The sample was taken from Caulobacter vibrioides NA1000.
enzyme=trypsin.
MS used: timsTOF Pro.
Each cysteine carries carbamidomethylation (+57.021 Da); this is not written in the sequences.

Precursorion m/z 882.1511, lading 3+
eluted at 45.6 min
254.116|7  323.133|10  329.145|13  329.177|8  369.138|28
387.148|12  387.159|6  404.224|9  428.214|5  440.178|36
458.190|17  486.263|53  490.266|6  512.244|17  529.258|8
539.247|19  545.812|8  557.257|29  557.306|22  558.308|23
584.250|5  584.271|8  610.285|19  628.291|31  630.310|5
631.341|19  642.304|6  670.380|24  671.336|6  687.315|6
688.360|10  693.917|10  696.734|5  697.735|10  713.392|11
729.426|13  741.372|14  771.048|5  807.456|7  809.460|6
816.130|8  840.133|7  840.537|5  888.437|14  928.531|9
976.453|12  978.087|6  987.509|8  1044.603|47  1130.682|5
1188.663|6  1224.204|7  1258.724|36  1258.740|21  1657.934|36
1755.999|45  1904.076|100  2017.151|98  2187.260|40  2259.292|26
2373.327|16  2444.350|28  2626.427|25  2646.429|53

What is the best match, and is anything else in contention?
- EAADAVALFVAEAKPAVLAHIAPQGGK (confident)

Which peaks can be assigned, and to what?
b3-H2O: 254.116
internal AADA: 329.145
b4-H2O: 369.138
b4: 387.148
y8 2+: 404.224
b5-H2O: 440.178
b5: 458.190
y5: 486.263
a6: 529.258
b6-H2O: 539.247
y11 2+: 545.812
b6: 557.257
y6: 557.306
b7-H2O: 610.285
b7: 628.291
y7: 670.380
y14 2+: 693.917
y15 2+: 729.426
b8: 741.372
y8: 807.456
b9: 888.437
b10: 987.509
y21 2+: 1044.603
y13: 1258.724
y17: 1657.934
y19: 1904.076
y20: 2017.151
y22: 2187.260
y24: 2373.327
y25: 2444.350